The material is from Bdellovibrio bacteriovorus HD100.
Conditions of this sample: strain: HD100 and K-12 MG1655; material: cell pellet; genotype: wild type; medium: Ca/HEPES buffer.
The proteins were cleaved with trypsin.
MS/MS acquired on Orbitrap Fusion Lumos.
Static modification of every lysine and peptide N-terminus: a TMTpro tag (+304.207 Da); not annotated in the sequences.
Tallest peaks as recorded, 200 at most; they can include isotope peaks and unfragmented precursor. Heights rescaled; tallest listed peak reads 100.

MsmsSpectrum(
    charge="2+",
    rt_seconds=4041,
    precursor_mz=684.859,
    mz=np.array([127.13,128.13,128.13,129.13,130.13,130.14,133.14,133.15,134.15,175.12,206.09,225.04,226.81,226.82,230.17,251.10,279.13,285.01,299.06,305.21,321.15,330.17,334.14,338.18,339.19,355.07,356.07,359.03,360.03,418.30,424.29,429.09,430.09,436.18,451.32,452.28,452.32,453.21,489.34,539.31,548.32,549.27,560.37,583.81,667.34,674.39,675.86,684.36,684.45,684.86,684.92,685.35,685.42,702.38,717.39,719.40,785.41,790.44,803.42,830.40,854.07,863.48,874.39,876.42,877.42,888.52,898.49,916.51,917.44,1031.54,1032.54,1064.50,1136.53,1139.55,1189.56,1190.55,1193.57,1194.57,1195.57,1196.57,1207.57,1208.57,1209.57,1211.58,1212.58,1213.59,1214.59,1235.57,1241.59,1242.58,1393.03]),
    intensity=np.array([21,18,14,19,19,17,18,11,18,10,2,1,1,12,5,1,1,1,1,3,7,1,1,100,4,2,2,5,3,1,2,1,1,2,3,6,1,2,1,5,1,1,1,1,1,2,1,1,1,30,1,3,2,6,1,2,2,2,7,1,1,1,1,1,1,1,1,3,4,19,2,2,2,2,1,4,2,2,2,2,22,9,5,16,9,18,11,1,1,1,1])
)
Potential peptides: {"FSYTLDYR": "99%"}
Modified residues: only the fixed ones; Chemical formula: C58[13C]7H94N12[15N]2O18; Explained intensity: 69%; Bond coverage: 7 of 7; Protein: Uncharacterized protein (Bd0075, Q6MRK3); Taxon: Bdellovibrio bacteriovorus; Order not shown by the fragments: none
Annotation: 127.13 [reporter ion]; 128.13 [reporter ion]; 128.13 [reporter ion]; 129.13 [reporter ion]; 130.13 [reporter ion]; 130.14 [reporter ion]; 133.14 [reporter ion]; 133.15 [reporter ion]; 134.15 [reporter ion]; 175.12 [y1]; 251.10 [internal SY]; 305.21 [tag ion]; 321.15 [y2-NH3]; 330.17 [internal TLD]; 338.18 [y2]; 339.19 [y2+i]; 424.29 [a1]; 436.18 [y3-NH3]; 452.28 [b1]; 453.21 [y3]; 539.31 [b2]; 549.27 [y4-NH3]; 667.34 [y5]; 674.39 [a3]; 675.86 [prec-H2O²⁺]; 684.86 [prec²⁺]; 685.35 [prec²⁺+i]; 702.38 [b3]; 785.41 [b4-H2O]; 803.42 [b4]; 830.40 [y6]; 888.52 [a5]; 898.49 [b5-H2O]; 916.51 [b5]; 917.44 [y7]; 1031.54 [b6]; 1032.54 [b6+i]